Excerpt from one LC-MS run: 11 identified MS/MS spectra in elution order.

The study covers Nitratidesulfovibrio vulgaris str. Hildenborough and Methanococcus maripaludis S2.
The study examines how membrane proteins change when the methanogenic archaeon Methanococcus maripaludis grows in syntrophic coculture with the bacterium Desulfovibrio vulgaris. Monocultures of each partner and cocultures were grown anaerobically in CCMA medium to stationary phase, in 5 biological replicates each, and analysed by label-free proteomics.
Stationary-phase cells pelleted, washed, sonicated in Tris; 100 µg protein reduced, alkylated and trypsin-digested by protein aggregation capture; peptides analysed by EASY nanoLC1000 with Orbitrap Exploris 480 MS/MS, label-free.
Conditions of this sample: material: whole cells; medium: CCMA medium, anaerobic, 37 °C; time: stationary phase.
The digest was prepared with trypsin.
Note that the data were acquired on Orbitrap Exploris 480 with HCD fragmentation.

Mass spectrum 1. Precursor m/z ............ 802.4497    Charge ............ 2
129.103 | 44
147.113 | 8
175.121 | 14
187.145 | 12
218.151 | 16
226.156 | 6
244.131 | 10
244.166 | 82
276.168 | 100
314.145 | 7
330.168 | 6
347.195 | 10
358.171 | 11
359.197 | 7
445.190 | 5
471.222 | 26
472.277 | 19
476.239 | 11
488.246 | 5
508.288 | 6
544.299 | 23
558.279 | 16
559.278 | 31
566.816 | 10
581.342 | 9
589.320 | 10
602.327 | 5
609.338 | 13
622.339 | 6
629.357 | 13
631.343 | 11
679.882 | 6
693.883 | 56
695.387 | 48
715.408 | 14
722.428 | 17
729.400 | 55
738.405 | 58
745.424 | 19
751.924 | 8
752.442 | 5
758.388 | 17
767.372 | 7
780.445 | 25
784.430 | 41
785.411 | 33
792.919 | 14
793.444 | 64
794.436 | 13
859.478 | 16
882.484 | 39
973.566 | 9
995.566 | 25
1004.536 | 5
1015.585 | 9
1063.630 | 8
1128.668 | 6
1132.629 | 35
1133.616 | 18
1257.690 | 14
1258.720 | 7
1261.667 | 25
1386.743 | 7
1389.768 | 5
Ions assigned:
y1-H2O: 129.103
y1: 147.113
a2: 187.145
y2: 218.151
y3-NH3: 330.168
y3: 347.195
b4: 472.277
y4: 476.239
b8++: 508.288
y9++: 566.816
a5: 581.342
y5: 589.320
b5: 609.338
y10-H2O++: 622.339
b10++: 629.357
y10++: 631.343
b11++: 693.883
y11++: 695.387
b6: 722.428
b12++: 729.400
y6: 745.424
y12++: 751.924
precursor-H2O++: 793.444
b7: 859.478
y7: 882.484
y8: 995.566
b8: 1015.585
b9: 1128.668
y9: 1132.629
y10: 1261.667
b11: 1386.743
y11: 1389.768
Interpretation: TLKEHLHRIEEAK
Reliability: fairly confident
Monoisotopic mass: 1602.8842 Da
Precursor error: +0.4 ppm
Cleavages seen: 12 of 12
Protein match: Threonine--tRNA ligase (thrS, Q728R5)
Location: 226-238

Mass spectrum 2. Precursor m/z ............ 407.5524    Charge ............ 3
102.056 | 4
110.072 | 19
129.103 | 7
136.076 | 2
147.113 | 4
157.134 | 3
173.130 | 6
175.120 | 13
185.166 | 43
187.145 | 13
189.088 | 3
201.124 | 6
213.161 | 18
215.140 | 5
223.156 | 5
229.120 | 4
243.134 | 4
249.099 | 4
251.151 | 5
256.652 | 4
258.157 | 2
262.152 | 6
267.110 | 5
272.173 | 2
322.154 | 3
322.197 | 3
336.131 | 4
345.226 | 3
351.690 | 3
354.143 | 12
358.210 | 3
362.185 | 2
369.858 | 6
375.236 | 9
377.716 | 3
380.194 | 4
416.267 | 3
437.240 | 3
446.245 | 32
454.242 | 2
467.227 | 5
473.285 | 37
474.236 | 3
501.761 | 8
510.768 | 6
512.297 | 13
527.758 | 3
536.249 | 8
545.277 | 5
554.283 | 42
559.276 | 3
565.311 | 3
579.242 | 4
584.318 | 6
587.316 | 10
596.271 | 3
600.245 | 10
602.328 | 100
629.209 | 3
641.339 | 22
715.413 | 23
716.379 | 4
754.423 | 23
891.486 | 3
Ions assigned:
imm E: 102.056
imm H: 110.072
a2: 173.130
y1: 175.120
b2: 201.124
y4++: 256.652
y2: 262.152
internal SEH-H2O: 336.131
internal SEH: 354.143
y3-NH3: 358.210
internal EHL-H2O: 362.185
y9+++: 369.858
y3: 375.236
y6++: 377.716
internal EHL: 380.194
y7-H2O++: 437.240
y7++: 446.245
b4: 467.227
y8-H2O++: 501.761
y8++: 510.768
y4: 512.297
y9-H2O++: 545.277
y9++: 554.283
y5: 641.339
y6: 754.423
y7: 891.486
Interpretation: LSEHLEHLSR
Reliability: confident
Monoisotopic mass: 1219.6309 Da
Precursor error: +3.6 ppm
Cleavages seen: 9 of 9
Protein match: Transcriptional regulator, putative (DVU_2633, Q728H0)
Location: 73-82
Likely also present: VLEGAAVR/2 at m/z 407.75, with b2 213.161, y3 345.226, y5 473.285, y6 602.328, y7 715.413

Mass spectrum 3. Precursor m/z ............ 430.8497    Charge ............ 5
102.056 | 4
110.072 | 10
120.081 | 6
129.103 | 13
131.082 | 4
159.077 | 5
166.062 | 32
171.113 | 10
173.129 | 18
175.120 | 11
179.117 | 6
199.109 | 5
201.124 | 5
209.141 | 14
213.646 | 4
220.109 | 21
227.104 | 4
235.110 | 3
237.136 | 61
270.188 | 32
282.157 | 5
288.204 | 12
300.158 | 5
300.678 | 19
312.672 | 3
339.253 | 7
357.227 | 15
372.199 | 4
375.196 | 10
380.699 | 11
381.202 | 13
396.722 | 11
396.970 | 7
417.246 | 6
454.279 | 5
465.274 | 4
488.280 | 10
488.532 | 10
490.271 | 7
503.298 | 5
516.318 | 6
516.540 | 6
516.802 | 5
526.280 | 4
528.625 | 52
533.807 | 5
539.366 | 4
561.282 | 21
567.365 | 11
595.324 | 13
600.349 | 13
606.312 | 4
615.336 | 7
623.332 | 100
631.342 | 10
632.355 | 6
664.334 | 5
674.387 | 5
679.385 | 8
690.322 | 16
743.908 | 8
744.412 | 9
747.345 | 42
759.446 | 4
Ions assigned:
imm E: 102.056
imm H: 110.072
a2: 173.129
y1: 175.120
b3++: 179.117
b2: 201.124
y2: 288.204
b3: 357.227
y3: 417.246
b4: 454.279
y8++: 465.274
y4: 516.318
y13+++: 528.625
y9++: 533.807
a5: 539.366
b5: 567.365
y10++: 615.336
y5: 631.342
y11++: 679.385
y12++: 743.908
y12++ iso1: 744.412
y6: 759.446
Interpretation: SIRPLPEKYHGLKDVEIR
Reliability: confident
Monoisotopic mass: 2149.2008 Da
Precursor error: +5.3 ppm
Cleavages seen: 15 of 17
Protein match: Lysine--tRNA ligase (lysS, Q729H5)
Location: 145-162
Likely also present: LGEWAER/2 at m/z 430.72, with b2 171.113, b3 300.158, y4 561.282, y5 690.322, y6 747.345

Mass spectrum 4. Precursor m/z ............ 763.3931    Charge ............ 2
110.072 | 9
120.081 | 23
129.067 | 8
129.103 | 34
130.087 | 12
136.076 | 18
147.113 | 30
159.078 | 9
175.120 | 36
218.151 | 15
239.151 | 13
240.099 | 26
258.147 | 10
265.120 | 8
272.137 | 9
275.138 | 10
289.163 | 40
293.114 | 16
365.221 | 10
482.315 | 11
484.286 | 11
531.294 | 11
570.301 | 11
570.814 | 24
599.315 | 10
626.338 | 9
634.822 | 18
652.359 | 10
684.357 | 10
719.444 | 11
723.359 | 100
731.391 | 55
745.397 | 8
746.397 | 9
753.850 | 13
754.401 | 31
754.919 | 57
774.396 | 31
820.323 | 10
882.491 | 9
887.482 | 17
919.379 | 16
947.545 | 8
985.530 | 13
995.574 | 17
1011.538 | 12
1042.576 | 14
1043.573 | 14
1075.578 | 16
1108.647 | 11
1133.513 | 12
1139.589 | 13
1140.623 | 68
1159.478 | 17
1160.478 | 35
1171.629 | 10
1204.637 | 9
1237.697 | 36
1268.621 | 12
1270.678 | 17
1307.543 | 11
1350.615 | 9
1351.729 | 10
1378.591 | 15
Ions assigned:
imm F: 120.081
b2: 159.078
y1: 175.120
b3: 258.147
y10++: 570.301
y11++: 634.822
y12-CH4SO++: 652.359
y12++: 684.357
precursor-CH4SO++: 731.391
y8: 1011.538
y10: 1139.589
y11-CH4SO: 1204.637
y11: 1268.621
Interpretation: SAVEGASM[Oxidation]KDLVFR
Reliability: fairly confident
Monoisotopic mass: 1524.7606 Da
Precursor error: +7.2 ppm
Cleavages seen: 5 of 13
Protein match: inorganic diphosphatase (ppaC, Q72BJ9)
Location: 187-200

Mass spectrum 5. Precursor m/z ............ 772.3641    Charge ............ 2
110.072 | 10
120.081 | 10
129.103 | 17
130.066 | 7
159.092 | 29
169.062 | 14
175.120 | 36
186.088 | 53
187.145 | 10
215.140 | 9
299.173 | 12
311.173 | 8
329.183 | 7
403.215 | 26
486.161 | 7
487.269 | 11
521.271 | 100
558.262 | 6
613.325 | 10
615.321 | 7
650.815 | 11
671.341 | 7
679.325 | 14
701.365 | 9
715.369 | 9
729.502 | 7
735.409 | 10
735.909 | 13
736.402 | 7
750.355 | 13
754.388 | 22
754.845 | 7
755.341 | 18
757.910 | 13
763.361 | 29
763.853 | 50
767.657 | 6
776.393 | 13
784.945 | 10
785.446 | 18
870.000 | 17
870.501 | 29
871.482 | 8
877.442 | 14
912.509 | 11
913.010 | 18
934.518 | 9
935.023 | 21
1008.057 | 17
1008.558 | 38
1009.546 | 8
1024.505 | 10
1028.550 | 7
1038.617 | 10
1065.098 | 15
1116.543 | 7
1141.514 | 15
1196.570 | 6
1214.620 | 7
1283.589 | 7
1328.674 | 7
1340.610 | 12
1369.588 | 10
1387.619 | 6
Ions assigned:
imm F: 120.081
imm W: 159.092
y1: 175.120
y3: 403.215
y8++: 521.271
y5-NH3: 613.325
y11++: 650.815
y12++: 679.325
precursor-H2O++: 763.361
precursor-NH3++: 763.853
y6-NH3: 776.393
y7-NH3: 877.442
y8-NH3: 1024.505
b10: 1141.514
y10-NH3: 1196.570
y11-NH3: 1283.589
y12-NH3: 1340.610
b12: 1369.588
Interpretation: WGSGDFTYARPMR
Reliability: fairly confident
Monoisotopic mass: 1542.7038 Da
Precursor error: +6.4 ppm
Cleavages seen: 5 of 12
Protein match: Glycine--tRNA ligase beta subunit (glyS, Q72AU3)
Location: 148-160

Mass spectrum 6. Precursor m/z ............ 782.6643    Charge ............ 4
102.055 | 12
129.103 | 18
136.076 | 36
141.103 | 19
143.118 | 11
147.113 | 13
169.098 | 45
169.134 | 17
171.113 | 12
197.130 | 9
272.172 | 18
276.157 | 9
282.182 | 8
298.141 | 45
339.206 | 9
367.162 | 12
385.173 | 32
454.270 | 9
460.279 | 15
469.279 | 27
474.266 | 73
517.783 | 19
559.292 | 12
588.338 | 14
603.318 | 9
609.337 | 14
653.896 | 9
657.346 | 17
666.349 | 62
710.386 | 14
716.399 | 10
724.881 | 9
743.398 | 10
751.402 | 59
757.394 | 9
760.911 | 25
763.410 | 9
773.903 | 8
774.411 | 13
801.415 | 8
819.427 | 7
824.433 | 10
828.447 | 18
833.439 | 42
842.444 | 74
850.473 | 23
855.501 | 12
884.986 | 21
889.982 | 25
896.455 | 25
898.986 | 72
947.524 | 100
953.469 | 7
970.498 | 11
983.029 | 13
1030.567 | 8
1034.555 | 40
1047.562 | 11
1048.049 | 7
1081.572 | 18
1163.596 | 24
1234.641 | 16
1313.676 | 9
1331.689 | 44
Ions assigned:
imm E: 102.055
y1-H2O: 129.103
imm Y: 136.076
internal PA-CO: 141.103
a2: 143.118
y1: 147.113
internal PA: 169.098
internal PV-CO: 169.134
b2: 171.113
internal PV: 197.130
y2: 276.157
internal PAI: 282.182
internal PAE: 298.141
internal PAIG: 339.206
internal PAES: 385.173
b5-H2O: 454.270
y4: 460.279
y8++: 474.266
y9++: 517.783
internal PVYQA: 559.292
y5: 588.338
internal PAIGTY: 603.318
b6: 609.337
y12-H2O++: 657.346
y12++: 666.349
b7: 710.386
y6: 751.402
b16++: 760.911
b8-H2O: 763.410
y7-NH3: 833.439
b17++: 842.444
y7: 850.473
b18-H2O++: 889.982
b9: 896.455
b18++: 898.986
y8: 947.524
b10: 953.469
b20++: 983.029
y9: 1034.555
b11: 1081.572
y10: 1163.596
y11: 1234.641
y12-H2O: 1313.676
y12: 1331.689
Interpretation: VATTVHTADGKPAIGTYIPAESPVYQAIEK
Reliability: confident
Monoisotopic mass: 3126.6237 Da
Precursor error: +1.4 ppm
Cleavages seen: 19 of 29
Protein match: Methyl-accepting chemotaxis protein (DVU_2738, Q727W6)
Location: 144-173

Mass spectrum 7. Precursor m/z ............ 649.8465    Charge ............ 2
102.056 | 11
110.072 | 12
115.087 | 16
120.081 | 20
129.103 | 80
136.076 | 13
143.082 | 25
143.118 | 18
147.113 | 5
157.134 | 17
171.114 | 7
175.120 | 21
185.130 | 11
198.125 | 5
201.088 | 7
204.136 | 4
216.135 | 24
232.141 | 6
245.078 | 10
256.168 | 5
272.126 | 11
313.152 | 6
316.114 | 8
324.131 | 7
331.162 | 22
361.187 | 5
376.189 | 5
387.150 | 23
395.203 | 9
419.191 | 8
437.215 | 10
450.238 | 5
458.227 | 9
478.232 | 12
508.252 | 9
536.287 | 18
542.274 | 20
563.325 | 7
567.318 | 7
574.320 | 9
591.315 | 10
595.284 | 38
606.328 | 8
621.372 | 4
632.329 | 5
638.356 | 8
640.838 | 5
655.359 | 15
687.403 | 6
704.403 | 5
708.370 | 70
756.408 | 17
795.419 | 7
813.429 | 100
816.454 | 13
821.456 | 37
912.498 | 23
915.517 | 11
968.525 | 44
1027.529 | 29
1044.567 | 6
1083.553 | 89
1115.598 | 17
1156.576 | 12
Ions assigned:
imm E: 102.056
imm F: 120.081
y1: 175.120
b2-H2O: 198.125
b2: 216.135
b3-H2O: 313.152
b3: 331.162
y3: 361.187
internal DFI: 376.189
a4: 450.238
b4: 478.232
y4: 508.252
y9++: 542.274
a5: 563.325
b5: 591.315
y5: 595.284
y10++: 606.328
precursor-H2O++: 640.838
b6: 704.403
y6: 708.370
y7: 821.456
y8: 968.525
y9: 1083.553
Interpretation: SKDFILSFGER
Reliability: confident
Monoisotopic mass: 1297.6667 Da
Precursor error: +9.1 ppm
Cleavages seen: 9 of 10
Protein match: Aspartokinase (lysC, Q6LYH4)
Location: 121-131
Likely also present: AAEDVGTLFYGR/2 at m/z 649.83, with b2 143.082, y2 232.141, b3 272.126, b4 387.150, y3 395.203, y5 655.359, y6 756.408, y7 813.429, y8 912.498, y9 1027.529, y10 1156.576

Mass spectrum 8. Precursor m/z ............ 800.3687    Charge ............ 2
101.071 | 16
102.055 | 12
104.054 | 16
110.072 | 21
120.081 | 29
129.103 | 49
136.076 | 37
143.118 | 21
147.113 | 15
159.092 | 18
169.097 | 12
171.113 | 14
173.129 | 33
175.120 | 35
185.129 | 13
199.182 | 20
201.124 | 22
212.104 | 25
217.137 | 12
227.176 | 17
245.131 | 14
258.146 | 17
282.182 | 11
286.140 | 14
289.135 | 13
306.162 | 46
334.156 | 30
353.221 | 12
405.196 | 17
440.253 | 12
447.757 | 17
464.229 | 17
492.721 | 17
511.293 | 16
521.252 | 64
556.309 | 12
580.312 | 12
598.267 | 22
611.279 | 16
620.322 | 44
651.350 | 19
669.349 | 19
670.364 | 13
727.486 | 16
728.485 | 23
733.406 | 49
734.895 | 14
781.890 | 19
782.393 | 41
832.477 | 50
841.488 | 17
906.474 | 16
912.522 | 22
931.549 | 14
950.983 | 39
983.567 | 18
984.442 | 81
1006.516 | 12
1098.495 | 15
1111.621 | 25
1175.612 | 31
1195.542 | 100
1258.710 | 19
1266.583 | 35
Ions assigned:
imm E: 102.055
imm F: 120.081
imm Y: 136.076
imm W: 159.092
y1: 175.120
a2: 306.162
b2: 334.156
b3: 405.196
y8++: 492.721
y10++: 598.267
y5: 611.279
y8: 984.442
y9: 1098.495
y10: 1195.542
y11: 1266.583
Interpretation: WFAPNPFESYADR
Reliability: confident
Monoisotopic mass: 1598.7154 Da
Precursor error: +4.7 ppm
Cleavages seen: 6 of 12
Protein match: Glu/Leu/Phe/Val dehydrogenase family protein (DVU_0964, Q72DG5)
Location: 295-307
Likely also present: KALADAGLTAAQIDEVVLVGGMTR/3 at m/z 800.44, with y4 464.229, y5 521.252, y6 620.322, y7 733.406, y8 832.477, b10 912.522, y9 931.549, b12 1111.621, y11 1175.612

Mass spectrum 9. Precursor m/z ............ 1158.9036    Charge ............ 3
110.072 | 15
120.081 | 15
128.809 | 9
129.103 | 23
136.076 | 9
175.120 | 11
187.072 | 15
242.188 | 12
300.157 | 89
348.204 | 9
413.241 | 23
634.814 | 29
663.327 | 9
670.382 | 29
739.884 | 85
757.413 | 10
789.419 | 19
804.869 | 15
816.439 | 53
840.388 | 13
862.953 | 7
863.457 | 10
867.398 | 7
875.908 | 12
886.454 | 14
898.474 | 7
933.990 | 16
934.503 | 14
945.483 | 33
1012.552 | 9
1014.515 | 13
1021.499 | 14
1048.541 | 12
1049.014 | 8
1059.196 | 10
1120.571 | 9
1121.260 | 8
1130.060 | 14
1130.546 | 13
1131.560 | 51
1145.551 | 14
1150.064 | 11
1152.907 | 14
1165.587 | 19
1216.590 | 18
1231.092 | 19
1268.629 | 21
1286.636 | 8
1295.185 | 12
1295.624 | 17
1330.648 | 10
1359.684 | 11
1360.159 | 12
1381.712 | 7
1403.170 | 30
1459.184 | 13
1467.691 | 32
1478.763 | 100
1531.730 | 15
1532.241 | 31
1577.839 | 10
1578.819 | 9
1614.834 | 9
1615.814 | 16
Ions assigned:
imm H: 110.072
imm F: 120.081
imm Y: 136.076
y1: 175.120
b2: 187.072
internal LK: 242.188
b3: 300.157
internal PLH: 348.204
b4: 413.241
y10++: 634.814
internal PLHWE: 663.327
b6: 670.382
y12++: 739.884
b7: 757.413
y13++: 789.419
b14++: 804.869
y7: 816.439
b15++: 840.388
y14++: 862.953
y14++ iso1: 863.457
b16-NH3++: 867.398
b16++: 875.908
b8: 886.454
y15++: 898.474
y16++: 933.990
y8: 945.483
b9: 1014.515
y19++: 1130.060
y9: 1131.560
b10: 1145.551
precursor-H2O+++: 1152.907
y20++: 1165.587
b11: 1216.590
y21++: 1231.092
y10: 1268.629
y11: 1381.712
y24++: 1403.170
y25-NH3++: 1459.184
y25++: 1467.691
y12: 1478.763
y26++: 1531.730
y26++ iso1: 1532.241
y13: 1577.839
Interpretation: DALLKESEQMAYNDAAFVPLHWEPLSW[Oxidation]AAR
Reliability: fairly confident
Competing matches: DALLKESEQMAYNDAAFVPLHWEP[Oxidation]LSWAAR (doubtful)
Localization is not certain.
Monoisotopic mass: 3473.6714 Da
Precursor error: +5.0 ppm
Cleavages seen: 21 of 29
Protein match: Oligopeptide/dipeptide ABC transporter, periplasmic oligopeptide/dipeptide-binding protein (DVU_0169, Q72FP4)
Location: 467-496

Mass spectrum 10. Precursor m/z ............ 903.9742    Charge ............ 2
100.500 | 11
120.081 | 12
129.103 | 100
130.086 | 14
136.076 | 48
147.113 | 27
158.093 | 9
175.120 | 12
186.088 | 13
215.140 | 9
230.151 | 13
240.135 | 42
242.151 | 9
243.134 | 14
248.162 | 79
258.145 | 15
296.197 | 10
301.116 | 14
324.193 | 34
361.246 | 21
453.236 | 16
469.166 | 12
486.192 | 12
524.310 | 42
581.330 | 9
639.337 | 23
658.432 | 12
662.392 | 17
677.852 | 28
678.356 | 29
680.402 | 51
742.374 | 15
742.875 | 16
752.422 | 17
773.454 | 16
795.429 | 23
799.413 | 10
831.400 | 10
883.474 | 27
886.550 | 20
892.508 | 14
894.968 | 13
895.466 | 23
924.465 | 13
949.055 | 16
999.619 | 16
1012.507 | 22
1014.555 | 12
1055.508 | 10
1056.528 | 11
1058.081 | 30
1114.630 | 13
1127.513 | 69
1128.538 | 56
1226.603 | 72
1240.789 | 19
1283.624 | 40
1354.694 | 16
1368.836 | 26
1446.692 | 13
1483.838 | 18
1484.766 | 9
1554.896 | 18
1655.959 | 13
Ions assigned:
y1-H2O: 129.103
y1-NH3: 130.086
imm Y: 136.076
y1: 147.113
internal IT: 215.140
y2-H2O: 230.151
internal EK-H2O: 240.135
internal IE: 243.134
y2: 248.162
internal EK: 258.145
a3: 296.197
b3: 324.193
y3: 361.246
b4: 453.236
y4: 524.310
b5: 581.330
y5: 639.337
b6-H2O: 662.392
y11++: 677.852
y11++ iso1: 678.356
b6: 680.402
y12++: 742.374
y12++ iso1: 742.875
y6: 752.422
b7: 795.429
precursor-H2O++: 894.968
precursor-H2O++ iso1: 895.466
b8: 924.465
y8: 1012.507
b9: 1055.508
y10: 1226.603
b11: 1283.624
y11: 1354.694
b12: 1446.692
Interpretation: [Gln->pyro-Glu]-QVIEKVDEMLDYITK
Reliability: confident
Monoisotopic mass: 1805.9121 Da
Precursor error: +12.0 ppm
Cleavages seen: 12 of 14
Protein match: 2,3-bisphosphoglycerate-independent phosphoglycerate mutase (apgM, Q6LXB3)
Location: 312-326

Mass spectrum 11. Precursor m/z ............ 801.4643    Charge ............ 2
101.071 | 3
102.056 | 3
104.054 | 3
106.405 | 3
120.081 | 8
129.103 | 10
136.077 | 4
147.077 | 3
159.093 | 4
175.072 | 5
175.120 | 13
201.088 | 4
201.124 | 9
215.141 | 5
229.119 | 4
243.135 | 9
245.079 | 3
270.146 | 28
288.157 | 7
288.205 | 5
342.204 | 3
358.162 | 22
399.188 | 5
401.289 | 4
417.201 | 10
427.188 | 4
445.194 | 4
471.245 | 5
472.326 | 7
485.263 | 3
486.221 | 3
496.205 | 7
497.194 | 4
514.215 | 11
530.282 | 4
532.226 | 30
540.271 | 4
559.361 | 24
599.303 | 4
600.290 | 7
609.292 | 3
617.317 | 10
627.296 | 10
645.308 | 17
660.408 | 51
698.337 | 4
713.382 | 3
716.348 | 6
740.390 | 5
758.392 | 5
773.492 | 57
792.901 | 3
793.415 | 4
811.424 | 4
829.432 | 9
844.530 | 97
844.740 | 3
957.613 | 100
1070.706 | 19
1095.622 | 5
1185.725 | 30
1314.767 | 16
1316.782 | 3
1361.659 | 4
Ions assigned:
imm E: 102.056
a2: 147.077
b2: 175.072
y1: 175.120
internal SL: 201.124
internal LT: 215.141
internal DI: 229.119
internal LE: 243.135
internal ED: 245.079
b3-H2O: 270.146
b3: 288.157
y2: 288.205
internal DIL: 342.204
internal LED: 358.162
b4-H2O: 399.188
y3: 401.289
b4: 417.201
internal SLED: 445.194
internal LEDI: 471.245
y4: 472.326
b5-H2O: 514.215
b5: 532.226
y5: 559.361
a6: 617.317
b6-H2O: 627.296
b6: 645.308
y6: 660.408
b7-H2O: 740.390
b7: 758.392
y7: 773.492
b8-H2O: 811.424
b8: 829.432
y8: 844.530
y9: 957.613
y10: 1070.706
y11: 1185.725
y12: 1314.767
Interpretation: SSLEDILALTSALIR
Reliability: confident
Monoisotopic mass: 1600.9036 Da
Precursor error: +6.5 ppm
Cleavages seen: 13 of 14
Protein match: Peptidase, M20/M25/M40 family (DVU_2575, Q728M8)
Location: 2-16